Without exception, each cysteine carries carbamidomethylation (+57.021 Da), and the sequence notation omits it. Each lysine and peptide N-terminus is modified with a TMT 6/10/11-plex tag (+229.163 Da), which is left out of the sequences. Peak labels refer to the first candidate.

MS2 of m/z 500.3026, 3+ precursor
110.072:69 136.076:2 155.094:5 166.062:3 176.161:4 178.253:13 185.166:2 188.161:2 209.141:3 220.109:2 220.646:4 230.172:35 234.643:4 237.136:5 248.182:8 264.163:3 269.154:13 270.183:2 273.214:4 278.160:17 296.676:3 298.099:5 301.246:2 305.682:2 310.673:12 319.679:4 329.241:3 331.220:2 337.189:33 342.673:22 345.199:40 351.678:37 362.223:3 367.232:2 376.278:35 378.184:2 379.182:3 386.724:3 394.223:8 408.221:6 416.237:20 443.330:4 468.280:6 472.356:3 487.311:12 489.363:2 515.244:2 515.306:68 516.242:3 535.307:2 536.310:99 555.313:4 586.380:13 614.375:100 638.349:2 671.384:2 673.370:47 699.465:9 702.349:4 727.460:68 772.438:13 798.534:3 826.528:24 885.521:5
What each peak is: 110.072 (imm. H), 209.141 (VH-CO internal), 230.172 (whole tag), 237.136 (VH internal), 270.183 (AVV internal), 298.099 (HC internal), 337.189 (y3 2+), 345.199 (b1), 376.278 (y1), 386.724 (y4 2+), 416.237 (b2), 487.311 (a3), 515.306 (b3), 536.310 (y2), 586.380 (a4), 614.375 (b4), 673.370 (y3), 699.465 (a5), 727.460 (b5), 772.438 (y4), 798.534 (a6), 826.528 (b6), 885.521 (y5)
Possible sequences:
* DAVVLVHCK [confident]
Molecular formula: C61[13C]8H117N15[15N]2O17S
Monoisotopic mass: 1497.8743 Da
Precursor mass error: +7.8 ppm
Bonds covered: 8 of 8
Source protein: Rhodanese domain protein (Dhaf_1513, B8FP40)
Taxon: Desulfitobacterium hafniense
Precursor neutral mass: 1497.886 Da
Order not shown by the fragments: none

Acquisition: Species sampled: Desulfitobacterium hafniense DCB-2. Experimental condition: strain: DCB-2; material: cells; extract: OFF-Gel peptide fraction; fraction: 09. The protein sample was treated with trypsin for digestion. Precursors were fragmented using HCD; instrument: Orbitrap Fusion Lumos.